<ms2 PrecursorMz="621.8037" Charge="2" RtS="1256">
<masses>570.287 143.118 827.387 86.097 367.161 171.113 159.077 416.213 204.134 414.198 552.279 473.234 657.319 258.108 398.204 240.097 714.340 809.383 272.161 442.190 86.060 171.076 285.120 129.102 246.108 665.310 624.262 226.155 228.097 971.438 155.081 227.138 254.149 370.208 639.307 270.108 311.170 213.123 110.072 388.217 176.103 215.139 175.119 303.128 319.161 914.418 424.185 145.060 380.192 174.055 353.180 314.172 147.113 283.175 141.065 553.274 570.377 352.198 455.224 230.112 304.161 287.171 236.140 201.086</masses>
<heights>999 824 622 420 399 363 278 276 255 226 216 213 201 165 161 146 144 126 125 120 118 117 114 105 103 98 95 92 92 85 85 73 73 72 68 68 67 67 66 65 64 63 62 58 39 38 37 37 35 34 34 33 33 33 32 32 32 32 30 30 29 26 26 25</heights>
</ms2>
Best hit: GLTGSP(+15.99)GSPGPDGK (0.75)
What each peak is: y1 = 147.113, y2 = 204.134, y3 = 319.161, y5 = 473.234, y6 = 570.287, y7 = 657.319, y8 = 714.340, y9++ = 414.198, y10 = 914.418, y11 = 971.438, b2 = 171.113, b3 = 272.161, b5 = 416.213, b10 = 827.387, y1-H2O = 129.102, y5-H2O = 455.224, y6-H2O = 552.279, y7-H2O = 639.307, b3-H2O = 254.149, b4-H2O = 311.170, b5-H2O = 398.204, b10-H2O = 809.383, a2 = 143.118, a5 = 388.217, internal TG-H2O = 141.065, internal GS = 145.060, internal PG = 155.081, internal TG = 159.077, internal P(+15.99)G = 171.076, internal SP(+15.99) = 201.086, internal LT = 215.139, internal TGS-H2O = 228.097, internal GSP(+15.99)-H2O = 240.097, internal TGS = 246.108, internal GSP(+15.99) = 258.108, internal GPD = 270.108, internal PGPD = 367.161, immonium L/I = 86.097

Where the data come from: The origin of the sample is Homo sapiens. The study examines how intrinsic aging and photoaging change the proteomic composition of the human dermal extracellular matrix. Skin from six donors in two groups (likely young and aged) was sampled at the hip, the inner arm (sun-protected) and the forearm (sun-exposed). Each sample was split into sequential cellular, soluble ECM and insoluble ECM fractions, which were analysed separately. Recorded for this sample: material: skin, hip; extract: cellular fraction (NaCl/CHAPS). Enzyme used for proteolysis: trypsin. Instrument of acquisition: LTQ Orbitrap Velos.